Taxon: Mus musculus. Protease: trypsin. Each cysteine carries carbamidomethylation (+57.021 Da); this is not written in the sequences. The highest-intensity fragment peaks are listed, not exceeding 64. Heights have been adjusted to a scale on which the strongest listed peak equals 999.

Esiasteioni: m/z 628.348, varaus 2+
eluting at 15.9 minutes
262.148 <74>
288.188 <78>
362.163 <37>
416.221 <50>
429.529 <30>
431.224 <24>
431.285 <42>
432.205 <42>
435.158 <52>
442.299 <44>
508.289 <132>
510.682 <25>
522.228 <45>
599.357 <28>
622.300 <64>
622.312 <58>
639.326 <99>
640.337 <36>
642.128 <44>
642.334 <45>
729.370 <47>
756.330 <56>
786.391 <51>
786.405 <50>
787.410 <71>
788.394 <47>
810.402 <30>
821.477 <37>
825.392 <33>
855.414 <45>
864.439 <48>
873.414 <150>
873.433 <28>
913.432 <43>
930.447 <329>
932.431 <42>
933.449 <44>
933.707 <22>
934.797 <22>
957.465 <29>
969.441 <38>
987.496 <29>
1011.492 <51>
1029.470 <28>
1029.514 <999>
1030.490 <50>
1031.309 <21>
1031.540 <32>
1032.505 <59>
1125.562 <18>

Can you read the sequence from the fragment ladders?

Charge 2+ and m/z 628.348 put the neutral mass of the precursor at 1254.681 Da.

y series read C-terminus first; origin at water plus a proton (19.018):
y(n) 508.289: +489.271 = unidentified residues
y(n) 639.326: +131.037 = M
y(n) 786.391: +147.065 = F
y(n) 873.433: +87.042 = S
y(n) 930.447: +57.014 = G
y(n) 1029.514: +99.067 = V
From the final y ion to the full peptide (MH+): 226.17 = tentatively L/I + L/I

From these steps alone: [226.17 Da]VGSFM[489.271 Da].

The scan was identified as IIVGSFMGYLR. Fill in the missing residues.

Gap 226.17 -> II (226.168)
Gap 489.271 -> GYLR (489.270)
Its calculated mass is 1254.679 Da, and the precursor gives 1254.681.

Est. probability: 99%
Ion assignments: 1029.514 = y9, 930.447 = y8, 508.289 = y4, 639.326 = y5, 787.410 = b8-H2O, 622.300 = y5-NH3, 786.391 = y6, 855.414 = y7-H2O, 873.433 = y7, 599.357 = b6-H2O, 1125.562 = y10-NH3